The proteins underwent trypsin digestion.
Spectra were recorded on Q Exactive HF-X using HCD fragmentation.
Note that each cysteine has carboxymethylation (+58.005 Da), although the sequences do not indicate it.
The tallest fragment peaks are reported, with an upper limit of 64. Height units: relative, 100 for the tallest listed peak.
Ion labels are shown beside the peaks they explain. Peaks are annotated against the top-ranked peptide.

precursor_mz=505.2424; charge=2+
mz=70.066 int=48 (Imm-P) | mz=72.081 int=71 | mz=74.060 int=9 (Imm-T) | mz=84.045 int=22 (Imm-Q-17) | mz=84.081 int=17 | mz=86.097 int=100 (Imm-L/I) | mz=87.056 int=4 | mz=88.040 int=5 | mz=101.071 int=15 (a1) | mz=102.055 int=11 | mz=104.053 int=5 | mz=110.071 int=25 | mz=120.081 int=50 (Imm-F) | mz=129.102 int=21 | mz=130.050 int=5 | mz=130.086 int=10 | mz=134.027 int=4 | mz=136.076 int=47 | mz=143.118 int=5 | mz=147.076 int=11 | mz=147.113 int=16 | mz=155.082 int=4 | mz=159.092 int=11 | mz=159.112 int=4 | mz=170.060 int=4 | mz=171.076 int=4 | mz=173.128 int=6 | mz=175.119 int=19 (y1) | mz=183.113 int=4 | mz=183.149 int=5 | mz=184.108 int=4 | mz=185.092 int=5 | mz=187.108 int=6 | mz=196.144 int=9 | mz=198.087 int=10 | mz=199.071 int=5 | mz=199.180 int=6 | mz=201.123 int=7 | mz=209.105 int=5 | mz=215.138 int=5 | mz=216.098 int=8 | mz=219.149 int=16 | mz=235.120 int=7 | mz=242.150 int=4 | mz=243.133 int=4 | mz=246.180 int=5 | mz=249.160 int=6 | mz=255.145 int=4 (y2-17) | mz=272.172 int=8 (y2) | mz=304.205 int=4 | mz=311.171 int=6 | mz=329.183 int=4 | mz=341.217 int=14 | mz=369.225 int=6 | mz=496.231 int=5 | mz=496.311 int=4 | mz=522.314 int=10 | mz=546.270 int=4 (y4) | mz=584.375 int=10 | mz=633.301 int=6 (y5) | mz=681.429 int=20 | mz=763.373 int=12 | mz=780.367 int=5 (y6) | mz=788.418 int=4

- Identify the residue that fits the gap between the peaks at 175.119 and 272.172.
  Difference 97.053, in line with proline (P) (residue mass 97.053).

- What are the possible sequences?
  QTFSCLPR
Confidence: 0.98

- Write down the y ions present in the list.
  y1, y2, y4, y5 and y6.

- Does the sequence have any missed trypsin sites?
  Zero missed sites.